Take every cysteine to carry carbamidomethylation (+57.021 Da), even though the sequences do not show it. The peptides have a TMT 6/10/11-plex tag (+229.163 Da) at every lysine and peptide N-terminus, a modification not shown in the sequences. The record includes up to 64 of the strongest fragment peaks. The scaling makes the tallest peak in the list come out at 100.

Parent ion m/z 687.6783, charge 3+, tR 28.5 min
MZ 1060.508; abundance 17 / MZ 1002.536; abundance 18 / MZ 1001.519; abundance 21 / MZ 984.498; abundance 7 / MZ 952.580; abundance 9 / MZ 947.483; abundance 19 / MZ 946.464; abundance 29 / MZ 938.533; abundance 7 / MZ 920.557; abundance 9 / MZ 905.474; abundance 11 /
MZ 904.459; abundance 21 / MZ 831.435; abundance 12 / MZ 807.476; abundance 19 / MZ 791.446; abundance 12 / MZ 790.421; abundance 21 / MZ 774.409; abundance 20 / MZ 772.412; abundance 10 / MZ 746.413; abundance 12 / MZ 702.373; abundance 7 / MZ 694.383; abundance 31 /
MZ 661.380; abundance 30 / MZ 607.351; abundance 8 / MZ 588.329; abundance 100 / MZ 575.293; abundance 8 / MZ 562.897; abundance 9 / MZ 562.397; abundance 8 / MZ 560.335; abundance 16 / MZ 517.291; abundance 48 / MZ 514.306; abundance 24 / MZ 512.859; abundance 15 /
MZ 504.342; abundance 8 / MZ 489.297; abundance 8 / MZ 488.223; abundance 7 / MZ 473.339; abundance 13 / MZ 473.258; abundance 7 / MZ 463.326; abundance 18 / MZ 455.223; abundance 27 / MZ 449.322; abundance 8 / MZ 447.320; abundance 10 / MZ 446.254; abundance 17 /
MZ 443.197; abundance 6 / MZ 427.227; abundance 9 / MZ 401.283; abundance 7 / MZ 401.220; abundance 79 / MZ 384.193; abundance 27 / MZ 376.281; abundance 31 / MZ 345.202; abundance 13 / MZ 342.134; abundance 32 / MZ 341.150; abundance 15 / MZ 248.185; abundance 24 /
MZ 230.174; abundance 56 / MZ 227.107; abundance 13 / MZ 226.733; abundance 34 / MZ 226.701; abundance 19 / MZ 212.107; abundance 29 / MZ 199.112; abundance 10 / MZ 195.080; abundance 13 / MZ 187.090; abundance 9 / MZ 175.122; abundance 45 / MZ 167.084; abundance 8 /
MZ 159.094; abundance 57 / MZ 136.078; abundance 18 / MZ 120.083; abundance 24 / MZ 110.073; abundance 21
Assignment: DTAAWGDNPNEFIPER
Estimated confidence: 99%
Also possible: n/a
Monoisotopic mass: 2059.9802 Da; Matched intensity: 63%; Bonds covered: 14 of 15; Precursor neutral mass: 2060.013 Da; Order not shown by the fragments: P14-E15
Assignments: 120.08 is immonium F; 159.09 is immonium W; 175.12 is y1; 199.11 is internal PE-28; 212.11 is internal NP; 227.11 is internal PE; 230.17 is cleaved tag; 341.15 is internal PNE; 345.20 is b1; 384.19 is y3-17; 401.22 is y3; 446.25 is b2; 488.22 is internal PNEF; 489.30 is a3; 514.31 is y4; 517.29 is b3; 560.34 is a4; 588.33 is b4; 661.38 is y5; 746.41 is a5; 772.41 is y6-18; 774.41 is b5; 790.42 is y6; 831.44 is b6; 904.46 is y7; 905.47 is y7 13C; 946.46 is b7; 984.50 is y8-17; 1001.52 is y8; 1002.54 is y8 13C; 1060.51 is b8

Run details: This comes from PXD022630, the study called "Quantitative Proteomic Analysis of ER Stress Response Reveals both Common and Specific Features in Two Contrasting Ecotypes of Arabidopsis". Source species: Arabidopsis thaliana. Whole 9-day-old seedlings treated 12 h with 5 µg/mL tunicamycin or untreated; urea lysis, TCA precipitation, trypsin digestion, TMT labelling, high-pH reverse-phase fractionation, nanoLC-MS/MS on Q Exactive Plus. The enzyme used for digestion was trypsin. Peptide fragmentation: HCD.